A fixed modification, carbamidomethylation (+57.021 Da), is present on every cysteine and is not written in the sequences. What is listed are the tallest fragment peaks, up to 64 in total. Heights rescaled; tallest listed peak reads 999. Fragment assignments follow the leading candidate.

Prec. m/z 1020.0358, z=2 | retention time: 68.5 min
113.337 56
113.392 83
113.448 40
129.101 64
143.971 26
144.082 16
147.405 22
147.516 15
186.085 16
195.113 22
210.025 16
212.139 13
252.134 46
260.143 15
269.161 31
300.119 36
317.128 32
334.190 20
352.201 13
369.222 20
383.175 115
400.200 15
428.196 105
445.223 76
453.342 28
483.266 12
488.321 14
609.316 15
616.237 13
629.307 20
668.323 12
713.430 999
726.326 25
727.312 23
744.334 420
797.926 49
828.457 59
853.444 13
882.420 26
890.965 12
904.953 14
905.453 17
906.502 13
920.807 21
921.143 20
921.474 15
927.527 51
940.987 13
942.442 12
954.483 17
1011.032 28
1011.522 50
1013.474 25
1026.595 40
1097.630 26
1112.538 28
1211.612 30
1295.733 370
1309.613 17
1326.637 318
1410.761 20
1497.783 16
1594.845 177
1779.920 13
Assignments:
  488.321 y4
  713.430 y6
  828.457 y7
  927.527 y8
  1026.595 y9
  1097.630 y10
  1295.733 y12
  1410.761 y13
  1497.783 y14
  1594.845 y15
  797.926 y15²⁺
  1779.920 y17
  260.143 b2
  445.223 b4
  629.307 b6
  744.334 b7
  942.442 b9
  1013.474 b10
  1112.538 b11
  1211.612 b12
  1326.637 b13
  904.953 b17²⁺
  954.483 b18²⁺
  853.444 y16-NH3²⁺
  428.196 b4-NH3
  726.326 b7-H2O
  727.312 b7-NH3
  1309.613 b13-NH3
  1011.032 p-H2O²⁺
  1011.522 p-NH3²⁺
  300.119 int PSD
  317.128 int MGQ
  483.266 int PQTR
  905.453 b17²⁺ 13C
Suggested sequence: KMGQPSDPTAVVDPQTRVL
Match confidence: 99%
Also possible: -
Modified residues: none | Theoretical neutral mass: 2038.0517 Da | Backbone bonds with an ion: 13 of 18 | Species: Homo sapiens | Observed mass: 2038.057 Da | Peptide ends: one end was not made by the enzyme

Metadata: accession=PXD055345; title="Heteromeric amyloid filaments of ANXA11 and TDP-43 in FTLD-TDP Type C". The biological source of the sample is Homo sapiens. Protease for the digest: chymotrypsin. Acquired on Q Exactive Plus with HCD.